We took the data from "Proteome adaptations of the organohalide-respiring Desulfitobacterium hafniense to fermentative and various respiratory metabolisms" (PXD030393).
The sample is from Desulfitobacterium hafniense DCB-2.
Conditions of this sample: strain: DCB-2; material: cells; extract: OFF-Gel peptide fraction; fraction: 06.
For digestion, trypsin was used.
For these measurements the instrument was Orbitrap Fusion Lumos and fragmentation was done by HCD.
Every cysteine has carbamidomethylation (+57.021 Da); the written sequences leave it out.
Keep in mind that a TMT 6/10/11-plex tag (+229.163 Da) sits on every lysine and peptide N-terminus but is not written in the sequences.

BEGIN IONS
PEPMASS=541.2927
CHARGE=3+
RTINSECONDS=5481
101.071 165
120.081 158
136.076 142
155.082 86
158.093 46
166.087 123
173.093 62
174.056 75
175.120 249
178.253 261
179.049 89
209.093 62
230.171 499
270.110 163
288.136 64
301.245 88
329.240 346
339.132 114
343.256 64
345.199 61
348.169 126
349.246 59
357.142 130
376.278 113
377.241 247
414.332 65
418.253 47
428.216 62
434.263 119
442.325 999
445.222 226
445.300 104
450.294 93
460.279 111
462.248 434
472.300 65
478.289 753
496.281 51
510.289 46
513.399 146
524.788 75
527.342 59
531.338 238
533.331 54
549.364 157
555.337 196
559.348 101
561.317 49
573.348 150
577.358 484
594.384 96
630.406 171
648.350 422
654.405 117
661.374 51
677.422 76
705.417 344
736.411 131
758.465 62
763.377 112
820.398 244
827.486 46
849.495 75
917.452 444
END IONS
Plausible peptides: {"FTVQPGDSVPW(+3.99)R": "probable, 90%"}
Chemical formula: C71[13C]4H113N18[15N]O21; Theoretical neutral mass: 1620.8463 Da; Error: +6.1 ppm; Explained intensity: 56%; Backbone bonds with an ion: 10 of 11; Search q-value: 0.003; Taxon: Desulfitobacterium hafniense; Observed mass: 1620.856 Da
Peak annotations: y1 at 175.120 | y3 at 462.248 | y4 at 561.317 | y5 at 648.350 | y6 at 763.377 | y7 at 820.398 | y8 at 917.452 | b1 at 377.241 | b2 at 478.289 | b3 at 577.358 | b4 at 705.417 | y1-NH3 at 158.093 | y2-NH3 at 348.169 | y3-NH3 at 445.222 | b2-H2O at 460.279 | b3-H2O at 559.348 | a1 at 349.246 | a2 at 450.294 | a3 at 549.364 | a4 at 677.422 | PG internal at 155.082 | PGD internal at 270.110 | PW(+3.99) internal at 288.136 | PGDS internal at 357.142 | imm(Q) at 101.071 | imm(F) at 120.081 | whole tag at 230.171